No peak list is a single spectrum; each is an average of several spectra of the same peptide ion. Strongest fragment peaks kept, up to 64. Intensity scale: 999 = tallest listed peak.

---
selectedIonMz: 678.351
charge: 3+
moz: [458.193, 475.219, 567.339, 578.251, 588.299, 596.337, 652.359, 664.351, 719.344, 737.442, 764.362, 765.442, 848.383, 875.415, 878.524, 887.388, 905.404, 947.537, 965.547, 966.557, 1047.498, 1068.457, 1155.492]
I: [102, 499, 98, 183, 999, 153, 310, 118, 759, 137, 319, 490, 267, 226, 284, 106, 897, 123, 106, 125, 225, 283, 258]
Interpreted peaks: 475.219 y4+; 588.299 y5+ +I; 719.344 y6+ +M; 848.383 y7+ +E; 905.404 y8+ +G; 1068.457 y9+ +Y; 1155.492 y10+ +S; 578.251 y10++; 875.415 y16++; 652.359 b7+; 765.442 b8+ +L; 878.524 b9+ +I; 965.547 b10+ +S; 458.193 y4-NH3+; 887.388 y8-H2O+; 947.537 b10-H2O+; 737.442 a8+; 966.557 b10+ 13C
ID: LGLPDVGLISYGEMIDQGR (confidence 99%)
Modified residues: none | Chemical formula: C89H145N23O29S | Theoretical neutral mass: 2032.0299 Da | Intensity explained: 87% | Bond coverage: 10 of 18

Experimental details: The sample material stems from Zea mays. Method used for fragmentation: CID.